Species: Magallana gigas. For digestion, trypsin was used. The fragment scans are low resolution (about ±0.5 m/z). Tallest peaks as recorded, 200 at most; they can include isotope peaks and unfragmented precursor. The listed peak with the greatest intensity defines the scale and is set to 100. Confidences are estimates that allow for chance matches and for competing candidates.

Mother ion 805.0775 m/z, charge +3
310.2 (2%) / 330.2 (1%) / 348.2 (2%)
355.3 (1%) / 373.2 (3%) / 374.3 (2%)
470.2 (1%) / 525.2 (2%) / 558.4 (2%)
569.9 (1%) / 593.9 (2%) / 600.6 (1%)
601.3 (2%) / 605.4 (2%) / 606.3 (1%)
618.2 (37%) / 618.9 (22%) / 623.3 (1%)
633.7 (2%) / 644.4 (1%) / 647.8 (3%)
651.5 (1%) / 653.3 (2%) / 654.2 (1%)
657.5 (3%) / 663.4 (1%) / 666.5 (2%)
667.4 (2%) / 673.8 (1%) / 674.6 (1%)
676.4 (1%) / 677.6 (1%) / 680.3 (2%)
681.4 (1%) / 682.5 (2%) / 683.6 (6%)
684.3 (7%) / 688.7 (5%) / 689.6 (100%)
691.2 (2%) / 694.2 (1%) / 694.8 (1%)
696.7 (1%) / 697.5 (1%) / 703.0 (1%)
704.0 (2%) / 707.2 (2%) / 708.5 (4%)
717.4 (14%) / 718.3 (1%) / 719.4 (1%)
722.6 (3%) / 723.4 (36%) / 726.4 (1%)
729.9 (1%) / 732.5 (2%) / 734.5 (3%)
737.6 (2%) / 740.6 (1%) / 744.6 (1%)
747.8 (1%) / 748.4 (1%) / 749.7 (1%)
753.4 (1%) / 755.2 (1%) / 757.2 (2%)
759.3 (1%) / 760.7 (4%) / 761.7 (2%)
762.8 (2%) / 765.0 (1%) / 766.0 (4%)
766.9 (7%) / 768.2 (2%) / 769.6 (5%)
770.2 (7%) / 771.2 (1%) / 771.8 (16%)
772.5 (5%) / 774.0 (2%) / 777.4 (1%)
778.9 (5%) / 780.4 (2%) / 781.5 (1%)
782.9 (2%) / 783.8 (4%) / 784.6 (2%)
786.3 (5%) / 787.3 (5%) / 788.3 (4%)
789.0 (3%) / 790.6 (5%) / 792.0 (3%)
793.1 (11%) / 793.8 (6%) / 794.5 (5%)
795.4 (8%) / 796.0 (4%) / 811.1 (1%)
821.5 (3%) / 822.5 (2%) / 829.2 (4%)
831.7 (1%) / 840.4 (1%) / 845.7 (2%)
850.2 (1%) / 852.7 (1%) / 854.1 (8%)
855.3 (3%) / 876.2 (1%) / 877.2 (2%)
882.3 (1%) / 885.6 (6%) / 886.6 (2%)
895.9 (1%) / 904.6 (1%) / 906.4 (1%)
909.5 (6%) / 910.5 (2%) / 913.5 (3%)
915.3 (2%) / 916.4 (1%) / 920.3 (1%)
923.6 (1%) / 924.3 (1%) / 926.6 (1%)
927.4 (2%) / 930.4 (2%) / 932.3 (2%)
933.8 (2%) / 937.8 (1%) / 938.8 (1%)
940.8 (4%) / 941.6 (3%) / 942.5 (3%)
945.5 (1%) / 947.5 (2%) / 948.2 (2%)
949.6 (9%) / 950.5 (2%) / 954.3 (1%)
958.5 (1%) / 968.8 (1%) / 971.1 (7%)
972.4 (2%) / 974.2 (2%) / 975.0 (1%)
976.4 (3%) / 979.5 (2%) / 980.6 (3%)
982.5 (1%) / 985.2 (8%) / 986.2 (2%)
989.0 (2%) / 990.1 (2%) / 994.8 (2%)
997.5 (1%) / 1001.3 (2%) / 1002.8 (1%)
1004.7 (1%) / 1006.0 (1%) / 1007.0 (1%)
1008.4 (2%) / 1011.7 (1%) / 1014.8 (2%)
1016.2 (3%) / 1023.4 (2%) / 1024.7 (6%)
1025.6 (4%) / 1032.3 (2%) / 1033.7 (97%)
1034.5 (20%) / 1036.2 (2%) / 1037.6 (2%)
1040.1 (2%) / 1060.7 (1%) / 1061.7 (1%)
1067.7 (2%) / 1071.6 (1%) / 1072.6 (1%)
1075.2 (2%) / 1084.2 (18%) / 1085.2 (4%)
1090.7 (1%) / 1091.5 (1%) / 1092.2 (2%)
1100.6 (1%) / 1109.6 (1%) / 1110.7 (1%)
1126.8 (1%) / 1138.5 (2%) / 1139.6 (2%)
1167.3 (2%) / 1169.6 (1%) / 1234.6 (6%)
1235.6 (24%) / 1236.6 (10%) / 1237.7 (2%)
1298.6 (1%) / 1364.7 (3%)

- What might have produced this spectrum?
  DMTPAQIDEVLKNHSEIVFAR
Confidence: 0.99

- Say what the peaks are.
  348.2 b3, 689.6 y18+++, 717.4 y6-NH3 or y19-H2O+++, 723.4 y19+++ or b19+++, 734.5 y6, 771.8 y13++, 821.5 y7, 822.5 y7 iso1, 885.6 y15++, 949.6 y16++, 985.2 y17++, 1033.7 y18++, 1084.2 y19++